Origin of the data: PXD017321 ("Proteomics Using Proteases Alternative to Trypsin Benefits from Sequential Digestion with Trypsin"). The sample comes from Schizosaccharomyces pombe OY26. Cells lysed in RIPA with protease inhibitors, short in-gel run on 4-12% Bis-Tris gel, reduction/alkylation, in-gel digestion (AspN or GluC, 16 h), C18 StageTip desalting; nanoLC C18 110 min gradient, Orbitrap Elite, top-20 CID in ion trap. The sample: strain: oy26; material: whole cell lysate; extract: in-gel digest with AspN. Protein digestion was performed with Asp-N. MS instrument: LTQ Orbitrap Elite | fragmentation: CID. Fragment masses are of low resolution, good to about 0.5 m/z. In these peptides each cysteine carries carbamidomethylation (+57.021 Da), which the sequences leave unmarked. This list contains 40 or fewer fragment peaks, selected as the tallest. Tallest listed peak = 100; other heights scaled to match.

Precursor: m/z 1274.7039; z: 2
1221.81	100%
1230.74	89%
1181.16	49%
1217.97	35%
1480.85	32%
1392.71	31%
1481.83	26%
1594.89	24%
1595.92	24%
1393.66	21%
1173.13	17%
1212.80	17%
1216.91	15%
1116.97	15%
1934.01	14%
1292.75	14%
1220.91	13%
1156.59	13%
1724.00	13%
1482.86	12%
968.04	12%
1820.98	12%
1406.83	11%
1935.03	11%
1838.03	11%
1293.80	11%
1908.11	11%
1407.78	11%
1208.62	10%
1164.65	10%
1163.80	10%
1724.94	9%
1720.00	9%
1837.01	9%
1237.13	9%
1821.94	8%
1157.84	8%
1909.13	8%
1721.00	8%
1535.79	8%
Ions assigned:
y12	1156.59
a11	1208.62
b12	1392.71
b12 isotope	1393.66
y15	1480.85
y15 isotope	1481.83
y16	1594.89
y16 isotope	1595.92
y17	1724.00
y17 isotope	1724.94
b16	1820.98
b16 isotope	1821.94
y18	1837.01
y18 isotope	1838.03
y19	1908.11
y19 isotope	1909.13
b17	1934.01
b17 isotope	1935.03
Assignment: DYFSKALENPARPFLAILGGAKVA
Match probability: 0.90
Calculated mass: 2547.3849 Da
Precursor error: +3.3 ppm
Share of listed intensity explained: 37%
From protein: Phosphoglycerate kinase (pgk1, O60101)
Residues: 192-215
Protein's organism: Schizosaccharomyces pombe